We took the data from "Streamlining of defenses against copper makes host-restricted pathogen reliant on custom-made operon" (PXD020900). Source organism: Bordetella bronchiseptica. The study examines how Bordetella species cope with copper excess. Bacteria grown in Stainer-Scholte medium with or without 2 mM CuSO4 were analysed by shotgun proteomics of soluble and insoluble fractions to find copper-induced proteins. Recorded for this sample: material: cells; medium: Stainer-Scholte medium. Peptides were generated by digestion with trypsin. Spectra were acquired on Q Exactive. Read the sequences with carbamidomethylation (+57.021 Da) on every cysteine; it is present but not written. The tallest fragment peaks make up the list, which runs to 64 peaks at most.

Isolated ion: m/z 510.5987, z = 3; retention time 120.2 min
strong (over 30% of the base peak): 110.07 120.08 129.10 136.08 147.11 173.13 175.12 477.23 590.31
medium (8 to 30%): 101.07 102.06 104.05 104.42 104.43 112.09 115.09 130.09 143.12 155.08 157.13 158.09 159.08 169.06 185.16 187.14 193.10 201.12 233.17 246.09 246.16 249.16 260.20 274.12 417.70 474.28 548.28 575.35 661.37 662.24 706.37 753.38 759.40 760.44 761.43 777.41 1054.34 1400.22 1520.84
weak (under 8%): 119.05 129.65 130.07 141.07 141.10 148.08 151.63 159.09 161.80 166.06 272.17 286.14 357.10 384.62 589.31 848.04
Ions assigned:
- 112.09: immonium R-NH3
- 136.08: immonium Y
- 158.09: y1-NH3
- 175.12: y1
- 246.16: y2
- 286.14: int. DVA
- 474.28: b4-H2O
- 477.23: y4
- 589.31: b5-H2O
- 590.31: y5
- 706.37: b6
- 753.38: y6
- 759.40: b7-H2O
- 777.41: b7
Call: KVYTDVAYLACAR
ID confidence: confident, 99%
Modified residues: only the fixed ones | Molecular formula: C68H108N18O20S | Precursor error: +2.3 ppm | Matched intensity: 28% | Backbone bonds with an ion: 6 of 12 | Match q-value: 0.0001 | Species: Bordetella bronchiseptica | Measured neutral mass: 1528.774 Da